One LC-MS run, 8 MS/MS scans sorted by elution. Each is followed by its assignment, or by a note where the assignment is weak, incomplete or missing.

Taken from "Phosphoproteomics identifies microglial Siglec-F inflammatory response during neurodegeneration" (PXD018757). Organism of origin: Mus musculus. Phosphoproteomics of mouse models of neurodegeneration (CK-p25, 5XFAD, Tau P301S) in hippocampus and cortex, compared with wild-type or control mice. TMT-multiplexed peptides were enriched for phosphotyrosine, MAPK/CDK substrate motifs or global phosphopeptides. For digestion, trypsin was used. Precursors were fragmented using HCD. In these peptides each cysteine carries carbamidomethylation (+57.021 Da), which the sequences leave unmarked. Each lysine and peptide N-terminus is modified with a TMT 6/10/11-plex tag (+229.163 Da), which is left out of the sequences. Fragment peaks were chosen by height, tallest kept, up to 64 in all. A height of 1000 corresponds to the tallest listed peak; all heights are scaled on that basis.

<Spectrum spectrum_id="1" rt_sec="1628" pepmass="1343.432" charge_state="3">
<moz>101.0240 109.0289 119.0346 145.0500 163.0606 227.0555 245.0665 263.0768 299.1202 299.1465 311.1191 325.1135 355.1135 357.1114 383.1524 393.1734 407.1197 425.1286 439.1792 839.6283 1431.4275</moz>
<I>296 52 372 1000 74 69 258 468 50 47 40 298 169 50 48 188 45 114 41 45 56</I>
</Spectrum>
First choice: no confident match

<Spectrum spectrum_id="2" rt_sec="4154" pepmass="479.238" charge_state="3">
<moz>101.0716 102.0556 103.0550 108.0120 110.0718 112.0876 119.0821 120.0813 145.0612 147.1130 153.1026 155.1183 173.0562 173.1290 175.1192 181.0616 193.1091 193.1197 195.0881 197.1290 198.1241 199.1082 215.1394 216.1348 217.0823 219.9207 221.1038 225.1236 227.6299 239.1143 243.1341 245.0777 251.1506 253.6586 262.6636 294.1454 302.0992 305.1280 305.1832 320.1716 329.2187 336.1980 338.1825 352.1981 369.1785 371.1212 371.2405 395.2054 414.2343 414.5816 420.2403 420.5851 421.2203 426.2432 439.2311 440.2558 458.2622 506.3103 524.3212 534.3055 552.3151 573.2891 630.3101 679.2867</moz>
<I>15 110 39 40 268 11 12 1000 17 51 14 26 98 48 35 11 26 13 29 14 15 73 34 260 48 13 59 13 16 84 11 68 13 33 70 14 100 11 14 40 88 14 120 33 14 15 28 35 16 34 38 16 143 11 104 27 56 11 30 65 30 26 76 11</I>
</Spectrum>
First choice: no peptide assigned

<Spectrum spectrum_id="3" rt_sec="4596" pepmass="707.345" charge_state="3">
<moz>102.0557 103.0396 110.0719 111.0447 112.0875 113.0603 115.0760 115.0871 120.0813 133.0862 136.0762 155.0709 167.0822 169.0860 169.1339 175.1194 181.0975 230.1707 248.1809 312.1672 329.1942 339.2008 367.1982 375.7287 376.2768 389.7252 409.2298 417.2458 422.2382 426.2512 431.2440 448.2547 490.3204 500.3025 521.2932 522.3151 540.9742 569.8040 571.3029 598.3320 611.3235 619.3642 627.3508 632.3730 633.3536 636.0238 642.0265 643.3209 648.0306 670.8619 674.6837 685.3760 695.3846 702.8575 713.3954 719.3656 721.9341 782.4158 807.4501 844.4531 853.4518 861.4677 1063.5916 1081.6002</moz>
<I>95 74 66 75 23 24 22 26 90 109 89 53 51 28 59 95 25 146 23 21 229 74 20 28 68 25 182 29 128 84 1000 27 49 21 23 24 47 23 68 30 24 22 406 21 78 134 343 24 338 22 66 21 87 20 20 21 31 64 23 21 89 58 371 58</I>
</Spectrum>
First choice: SGFRTT[Phospho]PLAS[Phospho]PSLSPGR (confidence 0.45); SGFRTT[Phospho]PLASPSLS[Phospho]PGR (confidence 0.20); SGFRTT[Phospho]PLASPS[Phospho]LSPGR (confidence 0.05)
Annotated peaks (first sequence): 112.0875 (imm(R-NH3)) | 120.0813 (imm(F)) | 175.1194 (y1) | 230.1707 (whole tag) | 312.1672 (y3-NH3) | 329.1942 (y3) | 339.2008 (b4 2+) | 389.7252 (b5 2+) | 431.2440 (b6-H3PO4 2+) | 521.2932 (b3) | 598.3320 (y6-H2O) | 674.6837 (prec-H3PO4 3+) | 695.3846 (y7-H2O) | 713.3954 (y7) | 782.4158 (y8-H3PO4) | 853.4518 (y9-H3PO4) | 1063.5916 (y11-H3PO4)

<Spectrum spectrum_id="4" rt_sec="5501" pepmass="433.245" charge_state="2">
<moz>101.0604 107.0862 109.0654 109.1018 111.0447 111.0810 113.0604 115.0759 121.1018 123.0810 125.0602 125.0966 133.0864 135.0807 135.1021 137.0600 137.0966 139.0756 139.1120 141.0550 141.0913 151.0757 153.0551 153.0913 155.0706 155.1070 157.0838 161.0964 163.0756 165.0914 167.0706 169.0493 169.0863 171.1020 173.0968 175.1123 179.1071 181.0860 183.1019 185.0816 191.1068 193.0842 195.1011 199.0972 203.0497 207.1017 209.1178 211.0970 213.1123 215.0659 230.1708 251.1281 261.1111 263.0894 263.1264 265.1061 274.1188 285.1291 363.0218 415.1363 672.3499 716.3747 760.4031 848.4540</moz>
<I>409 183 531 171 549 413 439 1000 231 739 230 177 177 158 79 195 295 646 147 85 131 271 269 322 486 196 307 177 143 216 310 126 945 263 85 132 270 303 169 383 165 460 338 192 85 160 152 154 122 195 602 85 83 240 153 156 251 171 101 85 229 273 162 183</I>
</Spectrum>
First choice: none found

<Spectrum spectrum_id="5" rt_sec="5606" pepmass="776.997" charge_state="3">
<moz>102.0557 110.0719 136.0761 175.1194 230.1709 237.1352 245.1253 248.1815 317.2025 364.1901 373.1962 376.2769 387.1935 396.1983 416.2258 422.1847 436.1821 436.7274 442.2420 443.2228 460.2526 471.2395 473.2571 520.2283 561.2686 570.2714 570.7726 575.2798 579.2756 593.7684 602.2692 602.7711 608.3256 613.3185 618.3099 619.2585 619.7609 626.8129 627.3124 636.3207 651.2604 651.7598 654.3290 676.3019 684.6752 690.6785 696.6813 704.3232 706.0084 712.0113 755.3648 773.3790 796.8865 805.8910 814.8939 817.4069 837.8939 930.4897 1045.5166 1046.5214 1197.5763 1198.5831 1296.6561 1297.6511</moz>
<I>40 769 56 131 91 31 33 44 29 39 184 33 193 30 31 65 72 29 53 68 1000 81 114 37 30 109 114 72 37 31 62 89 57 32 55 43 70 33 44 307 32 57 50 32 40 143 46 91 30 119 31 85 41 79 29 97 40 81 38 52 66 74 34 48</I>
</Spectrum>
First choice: SSS[Phospho]YHVS[Phospho]M[Oxidation]DLLEDPTSR (confidence 0.50); SS[Phospho]SYHVS[Phospho]M[Oxidation]DLLEDPTSR (confidence 0.45)
Annotated peaks (first sequence): 102.0557 (imm(E)) | 110.0719 (imm(H)) | 136.0761 (imm(Y)) | 175.1194 (y1) | 230.1709 (whole tag) | 237.1352 (internal-HV) | 245.1253 (y2-NH3) | 317.2025 (b1) | 387.1935 (b5-H3PO4 2+) | 436.1821 (b5 2+) | 436.7274 (b6-H3PO4 2+) | 442.2420 (y4-H2O) | 443.2228 (y4-NH3) | 460.2526 (y4) | 473.2571 (b3-H3PO4) | 520.2283 (b7-H3PO4 2+) | 575.2798 (y5) | 636.3207 (b4-H3PO4) | 651.2604 (b9-H3PO4 2+) | 704.3232 (y6) | 773.3790 (b5-H3PO4) | 817.4069 (y7) | 930.4897 (y8) | 1045.5166 (y9)

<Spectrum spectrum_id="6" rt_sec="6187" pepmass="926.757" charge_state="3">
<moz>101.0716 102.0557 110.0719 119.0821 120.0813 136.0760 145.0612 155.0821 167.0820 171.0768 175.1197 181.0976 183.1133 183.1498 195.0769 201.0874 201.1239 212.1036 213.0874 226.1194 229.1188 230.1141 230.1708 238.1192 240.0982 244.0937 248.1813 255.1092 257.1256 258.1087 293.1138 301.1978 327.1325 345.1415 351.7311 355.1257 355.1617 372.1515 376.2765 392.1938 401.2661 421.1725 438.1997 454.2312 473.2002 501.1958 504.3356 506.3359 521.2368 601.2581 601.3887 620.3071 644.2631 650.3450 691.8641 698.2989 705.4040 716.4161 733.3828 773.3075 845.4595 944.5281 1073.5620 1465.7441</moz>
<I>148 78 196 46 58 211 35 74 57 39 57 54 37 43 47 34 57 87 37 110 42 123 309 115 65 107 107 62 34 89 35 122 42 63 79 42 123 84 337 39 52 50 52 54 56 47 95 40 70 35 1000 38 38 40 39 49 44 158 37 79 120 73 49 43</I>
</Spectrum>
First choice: no reliable match

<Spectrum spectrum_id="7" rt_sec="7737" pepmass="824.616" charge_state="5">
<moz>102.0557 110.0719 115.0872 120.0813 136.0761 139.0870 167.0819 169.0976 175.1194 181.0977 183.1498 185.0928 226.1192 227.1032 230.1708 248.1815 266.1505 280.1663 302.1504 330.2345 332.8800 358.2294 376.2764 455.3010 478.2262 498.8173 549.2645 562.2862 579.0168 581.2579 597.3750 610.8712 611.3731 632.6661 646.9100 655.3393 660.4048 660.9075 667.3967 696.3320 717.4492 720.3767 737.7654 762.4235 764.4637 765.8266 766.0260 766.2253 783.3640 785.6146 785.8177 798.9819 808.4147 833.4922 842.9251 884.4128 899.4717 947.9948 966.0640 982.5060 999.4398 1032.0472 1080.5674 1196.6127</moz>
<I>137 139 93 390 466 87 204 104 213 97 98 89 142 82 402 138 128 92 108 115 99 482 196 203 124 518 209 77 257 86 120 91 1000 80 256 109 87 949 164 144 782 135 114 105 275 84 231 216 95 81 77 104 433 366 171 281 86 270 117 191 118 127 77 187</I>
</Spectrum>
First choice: none found

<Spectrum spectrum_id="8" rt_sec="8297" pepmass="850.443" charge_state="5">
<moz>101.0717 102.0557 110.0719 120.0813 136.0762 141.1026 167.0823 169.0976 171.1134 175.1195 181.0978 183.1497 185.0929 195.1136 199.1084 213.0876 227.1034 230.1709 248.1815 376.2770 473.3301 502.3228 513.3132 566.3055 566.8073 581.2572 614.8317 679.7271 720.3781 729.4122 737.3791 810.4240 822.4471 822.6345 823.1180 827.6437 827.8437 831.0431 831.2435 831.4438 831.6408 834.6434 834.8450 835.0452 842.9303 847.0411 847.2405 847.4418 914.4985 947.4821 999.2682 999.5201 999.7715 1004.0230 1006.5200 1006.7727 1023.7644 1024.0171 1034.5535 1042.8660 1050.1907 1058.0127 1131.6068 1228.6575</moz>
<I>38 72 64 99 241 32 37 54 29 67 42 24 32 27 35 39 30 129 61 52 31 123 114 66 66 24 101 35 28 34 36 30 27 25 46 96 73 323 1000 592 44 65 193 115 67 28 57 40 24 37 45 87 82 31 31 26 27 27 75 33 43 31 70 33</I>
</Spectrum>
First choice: no reliable match